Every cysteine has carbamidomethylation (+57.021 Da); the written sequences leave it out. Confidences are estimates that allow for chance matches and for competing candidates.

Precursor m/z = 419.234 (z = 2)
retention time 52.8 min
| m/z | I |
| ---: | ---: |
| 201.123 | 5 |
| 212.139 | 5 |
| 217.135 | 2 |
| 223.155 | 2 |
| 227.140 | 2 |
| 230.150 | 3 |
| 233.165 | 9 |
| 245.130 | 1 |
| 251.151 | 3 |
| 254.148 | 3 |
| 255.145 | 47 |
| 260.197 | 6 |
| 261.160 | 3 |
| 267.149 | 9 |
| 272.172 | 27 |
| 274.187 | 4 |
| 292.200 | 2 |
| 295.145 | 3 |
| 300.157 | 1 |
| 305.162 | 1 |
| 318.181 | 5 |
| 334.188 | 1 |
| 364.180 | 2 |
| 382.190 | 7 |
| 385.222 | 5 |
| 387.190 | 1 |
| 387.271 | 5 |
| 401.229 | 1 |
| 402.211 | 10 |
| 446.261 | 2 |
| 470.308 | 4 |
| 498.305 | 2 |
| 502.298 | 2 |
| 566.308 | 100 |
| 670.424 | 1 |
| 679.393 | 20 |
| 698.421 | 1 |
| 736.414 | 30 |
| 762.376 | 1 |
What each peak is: 217.135 -> internal FP-CO, 233.165 -> internal LF-CO, 245.130 -> internal FP, 254.148 -> b3-H2O, 255.145 -> y2-NH3, 261.160 -> internal LF, 267.149 -> internal FF-CO, 272.172 -> y2, 295.145 -> internal FF, 318.181 -> internal GLF, 401.229 -> y3-H2O, 402.211 -> y3-NH3, 566.308 -> b5, 679.393 -> y5, 736.414 -> y6
Potential peptides:
* TGLFFPR (95%)
Modified residues: none
Matched intensity: 80%
Bonds covered: 3 of 6
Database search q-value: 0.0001
From protein: Uncharacterized protein (LMXM_25_1445, E9AXM5)
Location: 249-255
Further peaks fit a co-eluting peptide: IDRLISLADIK [z=3] - 260.197 -> y2, 385.222 -> b3, 446.261 -> y4, 498.305 -> b4, 698.421 -> b6

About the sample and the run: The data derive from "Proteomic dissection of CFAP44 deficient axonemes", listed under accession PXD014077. Origin (species): Leishmania mexicana MHOM/GT/2001/U1103. Experimental condition: strain: MHOM/GT/2001/U1103 Cas9 T7; material: flagellar skeletons (axonemes) of promastigotes; genotype: parental (Cas9 T7); extract: detergent- and salt-insoluble flagellar skeleton fraction. Digestion of the proteins employed trypsin. Data were collected with HCD fragmentation on Q Exactive.